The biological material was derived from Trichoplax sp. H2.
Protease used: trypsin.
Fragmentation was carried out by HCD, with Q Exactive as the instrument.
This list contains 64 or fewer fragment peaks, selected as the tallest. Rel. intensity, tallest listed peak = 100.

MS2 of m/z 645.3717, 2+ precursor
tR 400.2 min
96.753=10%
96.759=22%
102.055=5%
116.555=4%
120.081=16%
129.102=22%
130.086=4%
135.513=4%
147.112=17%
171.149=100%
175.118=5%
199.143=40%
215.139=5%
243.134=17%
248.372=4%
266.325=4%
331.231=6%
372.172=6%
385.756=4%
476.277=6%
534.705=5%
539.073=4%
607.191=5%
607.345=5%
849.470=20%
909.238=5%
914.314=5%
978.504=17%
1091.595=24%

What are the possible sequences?
#1 VVLEELFELAK | high, 99%

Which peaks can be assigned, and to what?
  147.112 y1 +K
  331.231 y3 +LA
  607.345 y5 +FE
  849.470 y7 +EL
  978.504 y8 +E
  1091.595 y9 +L
  199.143 b2 +VV
  129.102 y1-H2O
  130.086 y1-NH3
  171.149 a2
  215.139 LE-CO internal
  243.134 LE internal
  102.055 immonium E
  120.081 immonium F

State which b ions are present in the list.
b2.